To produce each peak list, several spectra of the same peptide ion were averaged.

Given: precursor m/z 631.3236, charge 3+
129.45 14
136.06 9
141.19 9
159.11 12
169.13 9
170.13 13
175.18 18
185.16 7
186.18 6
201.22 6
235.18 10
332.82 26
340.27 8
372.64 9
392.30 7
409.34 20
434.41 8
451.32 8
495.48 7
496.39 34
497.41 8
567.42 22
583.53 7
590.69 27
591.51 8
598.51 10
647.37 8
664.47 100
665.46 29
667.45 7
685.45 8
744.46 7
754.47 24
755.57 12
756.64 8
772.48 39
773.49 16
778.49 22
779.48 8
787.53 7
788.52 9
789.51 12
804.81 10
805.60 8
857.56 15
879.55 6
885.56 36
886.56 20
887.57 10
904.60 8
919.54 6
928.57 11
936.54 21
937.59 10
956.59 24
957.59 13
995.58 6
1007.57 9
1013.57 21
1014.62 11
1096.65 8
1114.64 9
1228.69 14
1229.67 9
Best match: RFFFSSLAGTNPASPHR 99%
Modifications: none | Elemental formula: C86H126N26O23 | Share of listed intensity explained: 73% | Bond coverage: 13 of 16 | Residues whose order the peaks leave open: R1-F3, P15-H16
Fragment matches: 175.18: y1, 332.82: y6++, 392.30: y3-NH3, 409.34: y3, 451.32: b3, 495.48: y10-H2O++, 496.39: y4, 497.41: y4 13C, 567.42: y5, 598.51: b4, 647.37: y6-NH3, 664.47: y6, 665.46: y6 13C, 667.45: b5-H2O, 685.45: b5, 744.46: a6, 754.47: b6-H2O, 755.57: b6-H2O 13C, 772.48: b6, 773.49: b6 13C, 778.49: y7, 779.48: y7 13C, 857.56: a7, 879.55: y8, 885.56: b7, 886.56: b7 13C, 919.54: y9-NH3, 936.54: y9, 937.59: y9 13C, 956.59: b8, 957.59: b8 13C, 995.58: b9-H2O, 1007.57: y10, 1013.57: b9, 1014.62: b9 13C, 1096.65: b10-H2O, 1114.64: b10, 1228.69: b11, 1229.67: b11 13C

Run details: Species sampled: Zea mays. Fragmentation: HCD. The fragment scans are low resolution (about ±0.5 m/z).